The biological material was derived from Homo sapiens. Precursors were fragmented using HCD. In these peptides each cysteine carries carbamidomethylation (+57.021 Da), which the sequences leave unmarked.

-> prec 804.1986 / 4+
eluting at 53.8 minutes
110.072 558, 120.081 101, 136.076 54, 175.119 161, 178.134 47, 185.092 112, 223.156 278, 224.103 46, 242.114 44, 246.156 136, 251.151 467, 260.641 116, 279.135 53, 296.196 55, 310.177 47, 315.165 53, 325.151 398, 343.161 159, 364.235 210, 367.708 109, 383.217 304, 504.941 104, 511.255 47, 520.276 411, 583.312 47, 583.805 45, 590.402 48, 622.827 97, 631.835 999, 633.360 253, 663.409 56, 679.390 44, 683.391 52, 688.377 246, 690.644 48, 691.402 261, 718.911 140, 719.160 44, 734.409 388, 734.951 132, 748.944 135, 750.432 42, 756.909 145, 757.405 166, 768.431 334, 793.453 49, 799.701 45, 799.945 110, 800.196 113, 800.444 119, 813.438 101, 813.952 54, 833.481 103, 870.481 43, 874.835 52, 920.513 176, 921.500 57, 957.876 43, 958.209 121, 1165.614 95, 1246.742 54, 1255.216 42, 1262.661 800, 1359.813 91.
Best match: [Acetyl]-SSFLELLEKLCLLLHLPSGTSVTLHHAR
Confidence: 0.90
Backbone bonds with an ion: 12 of 27 | Protein match: Surfactant-associated protein 2 (SFTA2, Q6UW10) | Residues whose order the peaks leave open: S1-L14, S18-T20
Matched peaks:
110.07: immonium H
120.08: immonium F
175.12: y1
185.09: int(PS)
223.16: int(LH-CO)
224.10: int(PSG-H2O)
242.11: int(PSG)
246.16: y2
251.15: int(LH)
260.64: y4^2+
343.16: int(PSGT)
364.24: int(LLH)
367.71: y6^2+
383.22: y3
504.94: y14^3+
520.28: y4
583.31: y11^2+
622.83: y12-H2O^2+
631.84: y12^2+
633.36: y5
688.38: y13^2+
734.41: y6
756.91: y14^2+
757.41: y14^2+ isotope
799.70: precursor-H2O^4+
799.95: precursor-NH3^4+
800.20: precursor-NH3^4+ isotope
800.44: precursor-NH3^4+ 2nd isotope
833.48: y7
920.51: y8
1165.61: y11
1262.66: y12